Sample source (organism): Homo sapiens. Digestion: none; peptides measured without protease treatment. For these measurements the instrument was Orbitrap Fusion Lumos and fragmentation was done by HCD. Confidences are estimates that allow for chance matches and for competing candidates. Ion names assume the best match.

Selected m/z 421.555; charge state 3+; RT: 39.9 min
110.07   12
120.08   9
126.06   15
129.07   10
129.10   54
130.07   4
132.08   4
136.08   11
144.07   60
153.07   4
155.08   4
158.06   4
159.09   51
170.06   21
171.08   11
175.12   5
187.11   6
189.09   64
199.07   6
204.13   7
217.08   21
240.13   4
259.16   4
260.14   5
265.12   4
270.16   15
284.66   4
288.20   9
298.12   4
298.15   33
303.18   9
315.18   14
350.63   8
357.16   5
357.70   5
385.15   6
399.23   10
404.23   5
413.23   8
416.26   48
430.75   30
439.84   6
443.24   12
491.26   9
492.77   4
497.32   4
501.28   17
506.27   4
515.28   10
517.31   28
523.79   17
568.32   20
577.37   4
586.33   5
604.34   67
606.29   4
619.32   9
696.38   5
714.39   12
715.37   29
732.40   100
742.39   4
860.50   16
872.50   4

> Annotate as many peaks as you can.
288.20: y2 +RL
416.26: y3 +Q
517.31: y4 +T
259.16: y4^2+
604.34: y5 +S
732.40: y6 +Q
860.50: y7 +K
430.75: y7^2+
523.79: y8^2+ +W
217.08: b2 +DT
399.23: y3-NH3
586.33: y5-H2O
714.39: y6-H2O
715.37: y6-NH3
357.70: y6-H2O^2+
515.28: y8-NH3^2+
199.07: b2-H2O
385.15: b3-H2O
189.09: a2
315.18: internal-WK
443.24: internal-WKQ
159.09: immonium W

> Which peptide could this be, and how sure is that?
  DTWKQSTQRL [0.99]

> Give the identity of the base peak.
The identity of the m/z 732.40 peak is y6: the last 6 residues (QSTQRL), charge 1+.

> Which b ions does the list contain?
b2.